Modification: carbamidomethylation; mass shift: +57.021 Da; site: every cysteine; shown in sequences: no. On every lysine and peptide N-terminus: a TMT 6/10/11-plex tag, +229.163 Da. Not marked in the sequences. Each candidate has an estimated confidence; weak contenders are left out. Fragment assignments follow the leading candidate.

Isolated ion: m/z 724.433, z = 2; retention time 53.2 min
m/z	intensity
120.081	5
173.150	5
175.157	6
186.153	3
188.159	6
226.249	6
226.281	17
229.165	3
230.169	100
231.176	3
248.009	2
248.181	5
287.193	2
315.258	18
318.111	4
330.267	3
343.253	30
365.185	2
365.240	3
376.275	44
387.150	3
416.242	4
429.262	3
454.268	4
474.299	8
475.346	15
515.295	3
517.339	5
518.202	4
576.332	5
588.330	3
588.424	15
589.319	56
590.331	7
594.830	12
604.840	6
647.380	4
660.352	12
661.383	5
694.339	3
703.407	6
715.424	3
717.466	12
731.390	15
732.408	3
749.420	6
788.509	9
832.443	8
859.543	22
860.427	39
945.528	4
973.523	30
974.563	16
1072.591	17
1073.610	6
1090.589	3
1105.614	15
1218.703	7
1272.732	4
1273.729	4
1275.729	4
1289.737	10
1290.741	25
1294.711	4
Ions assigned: 376.275 is y1 | 475.346 is y2 | 588.424 is y3 | 717.466 is y4 | 788.509 is y5 | 859.543 is y6 | 974.563 is y7 | 1105.614 is y8 | 343.253 is b1 | 474.299 is b2 | 589.319 is b3 | 660.352 is b4 | 731.390 is b5 | 860.427 is b6 | 973.523 is b7 | 1072.591 is b8 | 315.258 is a1 | 832.443 is a6 | 945.528 is a7 | 715.424 is parent-H2O^2 | 318.111 is int(MDA) | 387.150 is int(DAAE) | 230.169 is cleaved tag
Suggested sequence: LMDAAELVK [99%]
Modified residues: only the fixed ones; Molecular formula: C59[13C]8H116N12[15N]2O18S; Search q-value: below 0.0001; Protein match: CWF19-like protein 1 (CWF19L1, Q69YN2); Location: 248-256; Observed mass: 1446.851 Da

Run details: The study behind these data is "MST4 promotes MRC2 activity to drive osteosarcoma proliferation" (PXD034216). Organism(s): Homo sapiens. Recorded for this sample: strain: SaOS-2; material: osteosarcoma cells; tmt mix: MST4 overexpression and empty vector control, three replicates each. The enzyme used for digestion was trypsin. The instrument was Orbitrap Fusion, and the fragmentation method was HCD.